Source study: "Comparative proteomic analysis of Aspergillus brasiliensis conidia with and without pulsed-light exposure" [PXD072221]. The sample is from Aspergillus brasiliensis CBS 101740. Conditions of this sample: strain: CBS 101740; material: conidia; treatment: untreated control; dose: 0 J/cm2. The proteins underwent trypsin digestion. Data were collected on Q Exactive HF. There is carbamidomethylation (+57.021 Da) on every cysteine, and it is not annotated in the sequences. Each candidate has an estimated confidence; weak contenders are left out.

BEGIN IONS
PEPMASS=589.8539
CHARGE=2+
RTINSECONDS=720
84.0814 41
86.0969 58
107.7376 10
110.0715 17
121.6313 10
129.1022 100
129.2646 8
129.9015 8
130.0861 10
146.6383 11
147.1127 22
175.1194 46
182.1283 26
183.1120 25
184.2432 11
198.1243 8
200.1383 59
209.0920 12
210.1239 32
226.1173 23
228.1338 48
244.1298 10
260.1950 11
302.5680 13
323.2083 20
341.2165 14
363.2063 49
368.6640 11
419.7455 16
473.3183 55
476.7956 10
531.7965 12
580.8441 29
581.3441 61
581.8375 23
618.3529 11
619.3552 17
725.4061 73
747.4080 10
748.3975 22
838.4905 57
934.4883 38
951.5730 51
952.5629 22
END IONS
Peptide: QVIIHDGKIR
Certainty: 0.99
Alternative assignments: none in contention
Mods: none
Monoisotopic mass: 1177.6931 Da
Error: +0.1 ppm
Bonds covered: 5 of 9
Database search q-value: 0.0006
From protein: Oxidoreductase molybdopterin-binding domain-containing protein (ASPBRDRAFT_173972, A0A1L9UNY7)
Observed mass: 1177.693 Da
Assigned peaks:
175.1194: y1
473.3183: y4
725.4061: y6
363.2063: y6++
838.4905: y7
419.7455: y7++
951.5730: y8
228.1338: b2
341.2165: b3
210.1239: b2-H2O
323.2083: b3-H2O
200.1383: a2
580.8441: prec-H2O++
581.3441: prec-NH3++
84.0814: K-NH3 immonium
86.0969: L/I immonium
110.0715: H immonium